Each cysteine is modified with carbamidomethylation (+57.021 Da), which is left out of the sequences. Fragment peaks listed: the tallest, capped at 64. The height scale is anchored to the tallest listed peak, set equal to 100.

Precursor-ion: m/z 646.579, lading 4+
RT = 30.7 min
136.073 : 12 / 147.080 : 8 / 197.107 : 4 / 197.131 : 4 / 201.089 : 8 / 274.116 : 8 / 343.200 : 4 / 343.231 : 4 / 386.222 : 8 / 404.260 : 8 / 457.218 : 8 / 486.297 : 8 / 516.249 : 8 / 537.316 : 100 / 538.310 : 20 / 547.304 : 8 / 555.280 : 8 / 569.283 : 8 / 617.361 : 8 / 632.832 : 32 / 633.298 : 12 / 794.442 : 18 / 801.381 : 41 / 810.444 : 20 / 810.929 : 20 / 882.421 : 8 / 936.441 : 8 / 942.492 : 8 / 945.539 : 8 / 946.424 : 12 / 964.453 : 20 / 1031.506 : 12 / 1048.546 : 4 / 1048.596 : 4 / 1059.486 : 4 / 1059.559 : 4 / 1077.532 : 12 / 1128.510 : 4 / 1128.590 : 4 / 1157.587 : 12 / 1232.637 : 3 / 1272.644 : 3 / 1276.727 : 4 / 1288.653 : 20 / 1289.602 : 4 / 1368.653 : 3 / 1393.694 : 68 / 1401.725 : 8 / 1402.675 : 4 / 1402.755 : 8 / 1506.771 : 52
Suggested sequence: CLVDLEAYLIETTANEKESTRK
ID confidence: high
Modifications: only the fixed ones
Intensity explained: 40%
Order not fixed by the main ion series: C1-D4, L5-A7, T12-S19, T20-K22
Peak labels:
136.073 : 12 ? / 147.080 : 8 ? / 197.107 : 4 ? / 197.131 : 4 ? / 201.089 : 8 ? / 274.116 : 8 ? / 343.200 : 4 ? / 343.231 : 4 ? / 386.222 : 8 ? / 404.260 : 8 y3 / 457.218 : 8 ? / 486.297 : 8 ? / 516.249 : 8 ? / 537.316 : 100 ? / 538.310 : 20 ? / 547.304 : 8 ? / 555.280 : 8 ? / 569.283 : 8 ? / 617.361 : 8 ? / 632.832 : 32 y11++ / 633.298 : 12 ? / 794.442 : 18 ? / 801.381 : 41 b7 / 810.444 : 20 y14++ / 810.929 : 20 ? / 882.421 : 8 ? / 936.441 : 8 ? / 942.492 : 8 ? / 945.539 : 8 ? / 946.424 : 12 b8-H2O / 964.453 : 20 b8 / 1031.506 : 12 ? / 1048.546 : 4 y18++ / 1048.596 : 4 ? / 1059.486 : 4 ? / 1059.559 : 4 ? / 1077.532 : 12 b9 / 1128.510 : 4 ? / 1128.590 : 4 ? / 1157.587 : 12 ? / 1232.637 : 3 ? / 1272.644 : 3 ? / 1276.727 : 4 ? / 1288.653 : 20 ? / 1289.602 : 4 ? / 1368.653 : 3 ? / 1393.694 : 68 y12 / 1401.725 : 8 ? / 1402.675 : 4 b12-H2O / 1402.755 : 8 ? / 1506.771 : 52 y13

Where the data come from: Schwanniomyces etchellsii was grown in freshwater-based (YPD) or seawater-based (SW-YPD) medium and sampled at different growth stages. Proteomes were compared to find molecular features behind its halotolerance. The sample: organism: Schwanniomyces etchellsii; strain: CECT 11406; material: yeast cells. Digestion was done with trypsin. The spectra were recorded on TripleTOF 6600+.